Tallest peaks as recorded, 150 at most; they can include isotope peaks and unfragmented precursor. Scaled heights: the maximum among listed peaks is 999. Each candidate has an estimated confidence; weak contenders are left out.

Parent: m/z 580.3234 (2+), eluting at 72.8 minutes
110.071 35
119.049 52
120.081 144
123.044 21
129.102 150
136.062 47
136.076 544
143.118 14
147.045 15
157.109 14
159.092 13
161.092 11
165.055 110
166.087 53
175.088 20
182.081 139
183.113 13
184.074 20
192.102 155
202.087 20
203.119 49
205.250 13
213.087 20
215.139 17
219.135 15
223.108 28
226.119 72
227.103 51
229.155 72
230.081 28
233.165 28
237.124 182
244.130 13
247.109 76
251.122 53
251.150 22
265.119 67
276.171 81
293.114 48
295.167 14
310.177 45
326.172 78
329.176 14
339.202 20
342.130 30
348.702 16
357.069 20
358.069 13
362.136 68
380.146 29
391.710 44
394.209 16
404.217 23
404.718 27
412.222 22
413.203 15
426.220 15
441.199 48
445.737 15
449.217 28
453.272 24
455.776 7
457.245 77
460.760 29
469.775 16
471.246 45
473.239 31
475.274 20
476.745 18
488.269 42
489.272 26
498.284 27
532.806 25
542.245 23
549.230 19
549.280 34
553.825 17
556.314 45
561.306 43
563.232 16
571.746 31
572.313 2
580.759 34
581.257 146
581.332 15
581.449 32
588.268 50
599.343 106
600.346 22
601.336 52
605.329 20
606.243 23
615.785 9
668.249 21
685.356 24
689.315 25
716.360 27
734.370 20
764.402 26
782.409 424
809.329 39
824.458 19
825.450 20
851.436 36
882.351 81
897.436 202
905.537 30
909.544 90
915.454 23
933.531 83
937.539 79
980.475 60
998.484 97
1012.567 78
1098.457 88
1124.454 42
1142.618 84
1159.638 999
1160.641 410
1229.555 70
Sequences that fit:
* RQWKPQLGF (prob. 90%)
PTMs: none | Precursor error: +2.1 ppm | Explained intensity: 28% | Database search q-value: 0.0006 | Species: Homo sapiens | Neutral mass: 1158.632 Da | Stretches of unproven order: R1-W3
Fragment ions: y1 at 166.087; y2 at 223.108; y5 at 561.306; b3 at 471.246; b4 at 599.343; b5^2 at 348.702; b6 at 824.458; b7 at 937.539; b6-NH3^2 at 404.217; b7-NH3^2 at 460.760; a7 at 909.544; precursor at 1159.638; imm. F at 120.081; imm. W at 159.092; b4 13C at 600.346; precursor 13C at 1160.641
Likely co-fragmented peptide: YTDPEVFKY [z=2] - y1 at 182.081; b2 at 265.119; y2 at 310.177; b3 at 380.146; y3 at 457.245; y4 at 556.314; b5 at 606.243; y5 at 685.356; y6 at 782.409; y7 at 897.436; b8 at 980.475; y8 at 998.484

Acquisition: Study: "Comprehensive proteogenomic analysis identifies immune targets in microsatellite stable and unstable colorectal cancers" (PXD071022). Organism: Homo sapiens. Recorded for this sample: material: primary tumor tissue (colon); clinical group: colorectal adenocarcinoma; extract: HLA class I peptides (W6/32 immunoprecipitation). The peptides under study were measured in the absence of a protease digestion step. Analysis was carried out on Orbitrap Ascend.